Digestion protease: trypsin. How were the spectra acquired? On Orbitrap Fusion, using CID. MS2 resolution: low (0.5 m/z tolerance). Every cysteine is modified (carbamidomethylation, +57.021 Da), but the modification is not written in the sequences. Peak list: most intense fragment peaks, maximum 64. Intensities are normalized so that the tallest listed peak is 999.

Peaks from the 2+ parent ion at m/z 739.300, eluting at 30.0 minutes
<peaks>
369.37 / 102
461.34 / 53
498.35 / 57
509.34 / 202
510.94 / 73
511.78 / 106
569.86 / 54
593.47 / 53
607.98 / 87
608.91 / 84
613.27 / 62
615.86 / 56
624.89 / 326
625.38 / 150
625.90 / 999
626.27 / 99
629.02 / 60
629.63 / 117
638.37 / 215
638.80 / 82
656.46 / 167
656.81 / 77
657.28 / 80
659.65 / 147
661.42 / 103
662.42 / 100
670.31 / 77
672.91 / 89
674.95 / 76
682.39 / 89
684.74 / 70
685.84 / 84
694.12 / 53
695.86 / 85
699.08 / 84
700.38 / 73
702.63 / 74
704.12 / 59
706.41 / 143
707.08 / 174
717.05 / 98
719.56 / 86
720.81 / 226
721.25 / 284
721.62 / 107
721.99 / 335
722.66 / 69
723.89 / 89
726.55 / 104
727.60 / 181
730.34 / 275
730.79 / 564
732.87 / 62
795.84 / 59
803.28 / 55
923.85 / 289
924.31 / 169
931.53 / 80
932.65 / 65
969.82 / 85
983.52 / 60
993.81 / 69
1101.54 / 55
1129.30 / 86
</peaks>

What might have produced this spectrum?
AMTEM[Oxidation]NGAFCSSR, 90%; or AM[Oxidation]TEMNGAFCSSR, 5%
Same sequence; the site is what is uncertain.

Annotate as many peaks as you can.
precursor-H2O++ = 730.79, y5-H2O or y11++ = 638.37, y4 = 509.34, y6 = 727.60, y5 = 656.46, y12++ = 704.12, a10 = 1101.54

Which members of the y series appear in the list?
y4, y5, y6 and y12.

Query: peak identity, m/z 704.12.
Ion: y12++. m/z: 704.12. Corresponds to the last 12 residues (MTEMNGAFCSSR), charge 2+.

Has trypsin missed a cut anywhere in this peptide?
No missed sites.